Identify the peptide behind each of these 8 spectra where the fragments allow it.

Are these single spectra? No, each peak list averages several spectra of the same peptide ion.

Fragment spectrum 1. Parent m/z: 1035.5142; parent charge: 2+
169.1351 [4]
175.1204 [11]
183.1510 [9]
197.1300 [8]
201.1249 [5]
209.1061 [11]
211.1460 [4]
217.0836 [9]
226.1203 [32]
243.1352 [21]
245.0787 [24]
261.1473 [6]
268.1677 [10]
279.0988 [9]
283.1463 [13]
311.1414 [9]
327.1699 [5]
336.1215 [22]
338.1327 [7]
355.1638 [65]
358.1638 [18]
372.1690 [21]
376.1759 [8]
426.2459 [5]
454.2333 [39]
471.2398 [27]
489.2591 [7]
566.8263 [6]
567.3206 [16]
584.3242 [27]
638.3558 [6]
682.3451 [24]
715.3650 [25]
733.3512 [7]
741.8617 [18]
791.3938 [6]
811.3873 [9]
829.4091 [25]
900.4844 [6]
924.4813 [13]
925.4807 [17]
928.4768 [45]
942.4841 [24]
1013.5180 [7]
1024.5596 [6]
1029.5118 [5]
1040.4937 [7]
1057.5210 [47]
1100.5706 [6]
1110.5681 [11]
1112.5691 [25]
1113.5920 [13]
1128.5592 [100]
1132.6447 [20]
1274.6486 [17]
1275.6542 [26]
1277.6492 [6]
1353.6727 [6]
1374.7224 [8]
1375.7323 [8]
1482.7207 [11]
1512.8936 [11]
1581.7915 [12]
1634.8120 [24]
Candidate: AHYVLMNVEAPQEVIDEL (0.99)
Peak identities:
261.1473	y2+
376.1759	y3+
489.2591	y4+
942.4841	y8+
1013.5180	y9+
209.1061	b2+
372.1690	b3+
471.2398	b4+
584.3242	b5+
715.3650	b6+
829.4091	b7+
928.4768	b8+
1057.5210	b9+
1128.5592	b10+
1353.6727	b12+
1482.7207	b13+
741.8617	b13++
1581.7915	b14+
791.3938	b14++
243.1352	y2-H2O+
358.1638	y3-H2O+
924.4813	y8-H2O+
1040.4937	b9-NH3+
733.3512	b13-NH3++
900.4844	a8+
1100.5706	a10+
217.0836	internal DE-CO
226.1203	internal PQ
245.0787	internal DE
355.1638	internal PQE
454.2333	internal PQEV
567.3206	internal PQEVI
682.3451	internal PQEVID

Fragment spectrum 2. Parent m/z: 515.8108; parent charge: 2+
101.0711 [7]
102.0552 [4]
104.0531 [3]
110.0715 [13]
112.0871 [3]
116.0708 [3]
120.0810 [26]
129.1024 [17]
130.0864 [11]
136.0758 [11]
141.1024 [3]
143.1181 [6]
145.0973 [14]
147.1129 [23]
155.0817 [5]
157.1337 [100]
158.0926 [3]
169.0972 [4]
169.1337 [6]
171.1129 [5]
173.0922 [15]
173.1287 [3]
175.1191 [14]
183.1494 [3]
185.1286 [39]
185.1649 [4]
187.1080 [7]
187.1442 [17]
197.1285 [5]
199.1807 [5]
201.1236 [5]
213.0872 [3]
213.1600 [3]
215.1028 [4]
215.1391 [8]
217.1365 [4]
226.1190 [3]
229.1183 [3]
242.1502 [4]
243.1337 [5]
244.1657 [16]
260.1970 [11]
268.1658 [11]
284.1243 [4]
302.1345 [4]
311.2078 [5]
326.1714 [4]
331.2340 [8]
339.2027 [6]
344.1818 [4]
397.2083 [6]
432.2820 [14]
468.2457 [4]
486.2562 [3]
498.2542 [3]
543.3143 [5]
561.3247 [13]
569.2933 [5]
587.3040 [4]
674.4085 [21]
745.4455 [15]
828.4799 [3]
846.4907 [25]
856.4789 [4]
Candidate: ALTALETALK (0.99)
Peak identities:
147.1129	y1+
260.1970	y2+
331.2340	y3+
432.2820	y4+
561.3247	y5+
674.4085	y6+
745.4455	y7+
846.4907	y8+
185.1286	b2+
129.1024	y1-H2O+
130.0864	y1-NH3+
543.3143	y5-H2O+
828.4799	y8-H2O+
268.1658	b3-H2O+
339.2027	b4-H2O+
157.1337	a2+
145.0973	internal TA-CO
155.0817	internal TA-H2O
173.0922	internal TA
187.1442	internal LT-CO
197.1285	internal LT-H2O
215.1391	internal LT
243.1337	internal LE
284.1243	internal ETA-H2O
302.1345	internal ETA
326.1714	internal LET-H2O
344.1818	internal LET
102.0552	Imm-E

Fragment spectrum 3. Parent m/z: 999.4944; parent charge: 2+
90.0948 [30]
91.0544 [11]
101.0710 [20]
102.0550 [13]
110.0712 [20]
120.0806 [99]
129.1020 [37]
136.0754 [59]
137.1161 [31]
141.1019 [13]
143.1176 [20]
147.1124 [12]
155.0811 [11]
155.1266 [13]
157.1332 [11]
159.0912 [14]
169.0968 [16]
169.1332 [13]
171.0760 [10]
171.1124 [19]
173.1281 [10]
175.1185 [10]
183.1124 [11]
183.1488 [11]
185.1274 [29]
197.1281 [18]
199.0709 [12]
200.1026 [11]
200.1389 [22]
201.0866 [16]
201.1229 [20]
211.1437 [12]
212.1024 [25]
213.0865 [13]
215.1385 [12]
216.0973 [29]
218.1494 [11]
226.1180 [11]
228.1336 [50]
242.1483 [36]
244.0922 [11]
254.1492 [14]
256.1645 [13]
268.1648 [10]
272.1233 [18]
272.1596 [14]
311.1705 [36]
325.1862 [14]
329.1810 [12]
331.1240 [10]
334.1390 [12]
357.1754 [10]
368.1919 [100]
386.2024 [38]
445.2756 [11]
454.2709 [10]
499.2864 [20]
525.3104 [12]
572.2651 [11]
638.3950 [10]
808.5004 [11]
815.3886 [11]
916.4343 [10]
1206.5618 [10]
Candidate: (+42.01)-AITGIFFGSDTGNTENIAK (0.45); alternatively AITGIFFGSDTGNTENIAK(+42.01) (0.10)
Peak identities (first sequence):
147.1124	y1+
218.1494	y2+
445.2756	y4+
1206.5618	y12+
129.1020	y1-H2O+
200.1389	y2-H2O+
201.1229	y2-NH3+
102.0550	Imm-E
120.0806	Imm-F

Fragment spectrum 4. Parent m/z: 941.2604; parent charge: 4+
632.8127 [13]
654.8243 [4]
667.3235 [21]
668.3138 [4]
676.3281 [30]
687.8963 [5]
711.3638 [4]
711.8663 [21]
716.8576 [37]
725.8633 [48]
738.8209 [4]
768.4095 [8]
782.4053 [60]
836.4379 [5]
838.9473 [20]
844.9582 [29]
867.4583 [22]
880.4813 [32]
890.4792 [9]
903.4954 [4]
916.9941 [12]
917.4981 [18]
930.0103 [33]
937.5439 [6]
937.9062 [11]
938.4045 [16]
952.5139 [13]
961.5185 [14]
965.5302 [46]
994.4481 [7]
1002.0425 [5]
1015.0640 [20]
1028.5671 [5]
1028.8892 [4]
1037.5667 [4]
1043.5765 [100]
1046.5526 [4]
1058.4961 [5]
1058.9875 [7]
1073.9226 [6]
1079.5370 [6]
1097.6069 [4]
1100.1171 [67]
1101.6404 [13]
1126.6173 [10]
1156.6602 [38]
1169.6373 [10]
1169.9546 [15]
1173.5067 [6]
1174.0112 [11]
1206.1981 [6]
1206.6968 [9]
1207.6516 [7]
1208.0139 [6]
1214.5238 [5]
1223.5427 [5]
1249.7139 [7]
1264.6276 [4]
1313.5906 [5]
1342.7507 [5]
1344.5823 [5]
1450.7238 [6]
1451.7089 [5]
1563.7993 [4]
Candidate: AALESAHRGWGQSVIIGVAVAGQEISTRPFQLVTGR (0.99)
Peak identities:
687.8963	y12++
844.9582	y15++
880.4813	y16++
930.0103	y17++
965.5302	y18++
1015.0640	y19++
1043.5765	y20++
1100.1171	y21++
1156.6602	y22++
1206.1981	y23++
1249.7139	y24++
1073.9226	y30+++
1097.6069	y31+++
1126.6173	y32+++
1169.6373	y33+++
836.4379	b8+
1079.5370	b10+
1264.6276	b12+
632.8127	b12++
676.3281	b13++
1450.7238	b14+
725.8633	b14++
1563.7993	b15+
782.4053	b15++
838.9473	b16++
867.4583	b17++
916.9941	b18++
952.5139	b19++
1002.0425	b20++
1037.5667	b21++
667.3235	b13-H2O++
716.8576	b14-H2O++
1028.5671	b21-H2O++
917.4981	b18++ isotope
1169.9546	y33+++ isotope
1206.6968	y23++ isotope
1451.7089	b14+ isotope

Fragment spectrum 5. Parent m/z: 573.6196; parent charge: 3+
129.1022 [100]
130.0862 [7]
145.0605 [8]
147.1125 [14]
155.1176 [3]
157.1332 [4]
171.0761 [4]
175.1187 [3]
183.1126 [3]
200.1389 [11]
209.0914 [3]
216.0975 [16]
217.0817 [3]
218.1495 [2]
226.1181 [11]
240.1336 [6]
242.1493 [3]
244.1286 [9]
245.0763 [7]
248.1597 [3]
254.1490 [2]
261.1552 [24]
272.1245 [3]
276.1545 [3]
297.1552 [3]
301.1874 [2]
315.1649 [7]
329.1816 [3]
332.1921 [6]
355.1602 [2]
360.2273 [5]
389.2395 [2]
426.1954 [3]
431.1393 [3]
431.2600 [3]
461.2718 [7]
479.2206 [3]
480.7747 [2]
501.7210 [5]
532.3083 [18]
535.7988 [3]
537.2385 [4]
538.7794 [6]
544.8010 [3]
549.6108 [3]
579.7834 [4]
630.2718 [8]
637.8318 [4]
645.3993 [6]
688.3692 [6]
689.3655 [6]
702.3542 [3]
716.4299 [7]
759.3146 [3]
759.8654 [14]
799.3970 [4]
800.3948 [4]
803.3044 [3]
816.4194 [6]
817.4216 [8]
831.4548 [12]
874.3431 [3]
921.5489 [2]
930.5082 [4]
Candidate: AKDEADEKDAIATVN(+0.98)K (0.90)
Peak identities:
147.1125	y1+
480.7747	y9++
200.1389	b2+
315.1649	b3+
630.2718	b6+
759.3146	b7+
501.7210	b9++
537.2385	b10++
129.1022	y1-H2O+
130.0862	y1-NH3+
244.1286	y2-H2O+
183.1126	b2-NH3+
297.1552	b3-H2O+
426.1954	b4-H2O+

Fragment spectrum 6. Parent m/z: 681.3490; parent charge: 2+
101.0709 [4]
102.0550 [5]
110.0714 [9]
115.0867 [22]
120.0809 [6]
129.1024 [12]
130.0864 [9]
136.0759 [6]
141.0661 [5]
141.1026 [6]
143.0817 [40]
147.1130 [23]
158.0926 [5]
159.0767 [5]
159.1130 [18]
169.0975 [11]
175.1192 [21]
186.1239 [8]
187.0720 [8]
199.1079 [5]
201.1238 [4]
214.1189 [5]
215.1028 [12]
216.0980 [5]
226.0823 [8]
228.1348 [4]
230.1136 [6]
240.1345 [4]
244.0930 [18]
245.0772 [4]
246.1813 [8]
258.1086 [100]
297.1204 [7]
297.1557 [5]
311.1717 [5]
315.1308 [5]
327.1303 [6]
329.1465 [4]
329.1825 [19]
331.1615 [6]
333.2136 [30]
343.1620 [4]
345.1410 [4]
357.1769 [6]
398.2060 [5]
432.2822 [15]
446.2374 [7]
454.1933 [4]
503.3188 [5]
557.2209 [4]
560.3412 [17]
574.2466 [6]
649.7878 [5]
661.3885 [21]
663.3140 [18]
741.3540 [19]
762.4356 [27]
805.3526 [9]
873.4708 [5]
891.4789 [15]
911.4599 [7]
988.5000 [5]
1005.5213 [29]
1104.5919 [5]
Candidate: AADVNETTGAVSVK (0.99)
Peak identities:
147.1130	y1+
246.1813	y2+
333.2136	y3+
432.2822	y4+
503.3188	y5+
560.3412	y6+
661.3885	y7+
762.4356	y8+
891.4789	y9+
1005.5213	y10+
1104.5919	y11+
143.0817	b2+
258.1086	b3+
357.1769	b4+
129.1024	y1-H2O+
130.0864	y1-NH3+
873.4708	y9-H2O+
988.5000	y10-NH3+
454.1933	b5-NH3+
115.0867	a2+
230.1136	a3+
329.1825	a4+
141.0661	internal TG-H2O
159.0767	internal TG
186.1239	internal VN-CO
187.0720	internal AD
214.1189	internal VN
215.1028	internal DV
216.0980	internal NE-CO
226.0823	internal NE-H2O
228.1348	internal GAV
244.0930	internal NE
327.1303	internal NET-H2O
329.1465	internal DVN
331.1615	internal TTGA
343.1620	internal VNE
345.1410	internal NET
102.0550	Imm-E

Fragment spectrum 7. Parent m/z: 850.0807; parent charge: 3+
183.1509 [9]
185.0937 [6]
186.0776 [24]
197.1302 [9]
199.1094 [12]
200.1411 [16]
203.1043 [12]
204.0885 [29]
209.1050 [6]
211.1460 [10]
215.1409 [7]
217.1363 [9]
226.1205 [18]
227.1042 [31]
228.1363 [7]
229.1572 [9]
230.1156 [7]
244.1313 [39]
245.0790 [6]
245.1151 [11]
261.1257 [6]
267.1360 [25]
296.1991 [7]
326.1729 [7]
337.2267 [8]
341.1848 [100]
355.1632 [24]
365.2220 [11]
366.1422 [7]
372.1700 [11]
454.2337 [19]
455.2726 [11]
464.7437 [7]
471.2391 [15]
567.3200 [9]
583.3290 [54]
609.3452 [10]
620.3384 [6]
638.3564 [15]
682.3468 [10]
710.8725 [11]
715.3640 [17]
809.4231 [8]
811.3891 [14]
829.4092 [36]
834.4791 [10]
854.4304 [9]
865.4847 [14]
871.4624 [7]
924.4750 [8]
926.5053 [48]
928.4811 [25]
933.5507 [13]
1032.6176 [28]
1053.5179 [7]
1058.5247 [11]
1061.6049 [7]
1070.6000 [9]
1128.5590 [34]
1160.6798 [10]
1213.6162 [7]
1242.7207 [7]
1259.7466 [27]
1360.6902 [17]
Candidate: AHYVLMNVEAPQEVIDELETTF (0.90)
Peak identities:
267.1360	y2+
209.1050	b2+
372.1700	b3+
471.2391	b4+
715.3640	b6+
829.4092	b7+
928.4811	b8+
464.7437	b8++
1128.5590	b10+

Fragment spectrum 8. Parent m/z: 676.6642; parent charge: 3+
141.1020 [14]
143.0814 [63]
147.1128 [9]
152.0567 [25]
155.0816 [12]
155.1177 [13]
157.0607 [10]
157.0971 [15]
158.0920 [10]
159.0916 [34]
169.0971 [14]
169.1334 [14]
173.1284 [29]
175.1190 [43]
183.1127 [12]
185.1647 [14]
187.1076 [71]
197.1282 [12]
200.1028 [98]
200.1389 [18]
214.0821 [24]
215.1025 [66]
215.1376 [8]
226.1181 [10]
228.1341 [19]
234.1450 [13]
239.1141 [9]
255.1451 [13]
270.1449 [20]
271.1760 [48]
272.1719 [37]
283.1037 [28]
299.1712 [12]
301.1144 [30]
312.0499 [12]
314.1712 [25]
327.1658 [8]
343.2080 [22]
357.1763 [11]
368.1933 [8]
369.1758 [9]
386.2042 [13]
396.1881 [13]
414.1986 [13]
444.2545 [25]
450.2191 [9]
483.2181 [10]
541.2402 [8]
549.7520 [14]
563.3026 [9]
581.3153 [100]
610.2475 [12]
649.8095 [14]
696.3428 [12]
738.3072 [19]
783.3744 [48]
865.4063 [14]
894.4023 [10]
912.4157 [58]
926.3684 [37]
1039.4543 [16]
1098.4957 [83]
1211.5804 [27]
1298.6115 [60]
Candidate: AAGVSGSSISLWESDHTAPR (0.99)
Peak identities:
175.1190	y1+
272.1719	y2+
343.2080	y3+
444.2545	y4+
581.3153	y5+
696.3428	y6+
783.3744	y7+
912.4157	y8+
1098.4957	y9+
549.7520	y9++
1211.5804	y10+
1298.6115	y11+
649.8095	y11++
865.4063	y16++
143.0814	b2+
200.1028	b3+
299.1712	b4+
386.2042	b5+
158.0920	y1-NH3+
255.1451	y2-NH3+
563.3026	y5-H2O+
894.4023	y8-H2O+
541.2402	y9-NH3++
368.1933	b5-H2O+
271.1760	a4+
141.1020	internal AP-CO
157.0971	internal GV
169.0971	internal AP
187.1076	internal VS
228.1341	internal AGV
239.1141	internal HT
270.1449	internal TAP
159.0916	Imm-W

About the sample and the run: Organism(s): Escherichia coli. Peptide fragmentation: HCD.